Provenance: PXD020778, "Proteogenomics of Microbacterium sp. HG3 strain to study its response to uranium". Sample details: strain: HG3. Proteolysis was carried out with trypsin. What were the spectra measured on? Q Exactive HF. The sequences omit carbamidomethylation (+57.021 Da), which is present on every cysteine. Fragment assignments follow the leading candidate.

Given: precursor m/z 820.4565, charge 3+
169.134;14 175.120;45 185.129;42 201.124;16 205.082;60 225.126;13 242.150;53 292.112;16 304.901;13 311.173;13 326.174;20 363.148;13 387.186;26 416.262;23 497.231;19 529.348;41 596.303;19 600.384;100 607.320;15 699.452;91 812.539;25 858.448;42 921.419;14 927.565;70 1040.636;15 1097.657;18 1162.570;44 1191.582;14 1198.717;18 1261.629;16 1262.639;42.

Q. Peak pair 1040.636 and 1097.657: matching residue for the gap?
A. The residue matching the gap of 57.021 is glycine (G), residue mass 57.021.

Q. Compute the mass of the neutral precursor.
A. First m/z − 1.00728, then × 3: 2458.348 Da.

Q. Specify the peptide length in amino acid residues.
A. 22 residues long.

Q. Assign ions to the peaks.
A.
y1 175.120
y3 416.262
y4 529.348
y5 600.384
y6 699.452
y7 812.539
y8 927.565
y9 1040.636
y10 1097.657
y11 1198.717
b2 242.150
b5 607.320
b10 1162.570
b11 1261.629
b2-NH3 225.126
int. AL 185.129
int. VT 201.124
int. EVTG 387.186

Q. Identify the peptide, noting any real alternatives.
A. LQVEHPVTEEVTGLDLVALQLR
Estimated confidence: firm, 99%

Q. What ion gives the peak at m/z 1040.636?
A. It is y9 at m/z 1040.636: the last 9 residues (LDLVALQLR), charge 1+.